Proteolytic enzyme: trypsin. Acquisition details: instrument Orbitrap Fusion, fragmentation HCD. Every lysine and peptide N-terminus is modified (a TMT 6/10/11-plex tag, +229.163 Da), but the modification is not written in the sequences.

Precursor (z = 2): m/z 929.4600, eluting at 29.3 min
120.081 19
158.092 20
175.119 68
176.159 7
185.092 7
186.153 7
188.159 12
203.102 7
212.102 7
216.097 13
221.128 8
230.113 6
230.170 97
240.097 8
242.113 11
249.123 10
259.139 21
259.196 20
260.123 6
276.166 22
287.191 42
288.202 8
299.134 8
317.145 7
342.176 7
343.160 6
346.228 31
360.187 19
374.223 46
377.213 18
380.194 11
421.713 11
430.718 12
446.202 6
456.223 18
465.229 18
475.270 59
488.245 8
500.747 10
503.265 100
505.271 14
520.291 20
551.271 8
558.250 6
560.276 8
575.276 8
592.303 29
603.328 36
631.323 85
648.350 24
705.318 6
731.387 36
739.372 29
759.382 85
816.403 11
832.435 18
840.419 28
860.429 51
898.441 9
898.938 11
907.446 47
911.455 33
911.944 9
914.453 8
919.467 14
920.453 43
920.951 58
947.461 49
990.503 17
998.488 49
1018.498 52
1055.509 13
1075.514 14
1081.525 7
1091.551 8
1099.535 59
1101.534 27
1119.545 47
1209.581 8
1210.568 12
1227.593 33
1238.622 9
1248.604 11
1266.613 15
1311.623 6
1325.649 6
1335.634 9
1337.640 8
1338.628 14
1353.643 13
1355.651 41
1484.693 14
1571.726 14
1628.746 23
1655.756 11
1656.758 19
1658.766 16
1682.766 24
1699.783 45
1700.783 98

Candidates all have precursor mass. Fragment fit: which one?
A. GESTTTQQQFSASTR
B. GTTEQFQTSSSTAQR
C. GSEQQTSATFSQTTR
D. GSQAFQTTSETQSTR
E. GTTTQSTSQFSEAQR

Chosen: C (GSEQQTSATFSQTTR).

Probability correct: 0.99
What each peak is:
- 175.12: y1
- 276.17: y2
- 377.21: y3
- 505.27: y4
- 592.30: y5
- 739.37: y6
- 840.42: y7
- 911.46: y8
- 998.49: y9
- 1099.54: y10
- 1227.59: y11
- 1355.65: y12
- 1484.69: y13
- 1571.73: y14
- 287.19: b1
- 374.22: b2
- 503.27: b3
- 631.32: b4
- 759.38: b5
- 860.43: b6
- 947.46: b7
- 1018.50: b8
- 1119.55: b9
- 1266.61: b10
- 1353.64: b11
- 158.09: y1-NH3
- 259.14: y2-NH3
- 360.19: y3-NH3
- 488.25: y4-NH3
- 575.28: y5-NH3
- 1081.53: y10-H2O
- 1209.58: y11-H2O
- 1210.57: y11-NH3
- 1337.64: y12-H2O
- 1338.63: y12-NH3
- 1101.53: b9-H2O
- 1248.60: b10-H2O
- 1335.63: b11-H2O
- 259.20: a1
- 346.23: a2
- 475.27: a3
- 603.33: a4
- 731.39: a5
- 832.44: a6
- 919.47: a7
- 990.50: a8
- 1091.55: a9
- 1238.62: a10
- 1325.65: a11
- 920.45: parent-H2O++
- 920.95: parent-NH3++
- 185.09: internal-TT-H2O
- 203.10: internal-TT
- 212.10: internal-QT-H2O
- 216.10: internal-SQ
- 221.13: internal-TF-CO
- 230.11: internal-QT
- 242.11: internal-TSA-H2O
- 249.12: internal-TF
- 260.12: internal-TSA
- 299.13: internal-QTS-H2O
- 317.15: internal-QTS
- 120.08: Imm-F
- 230.17: whole tag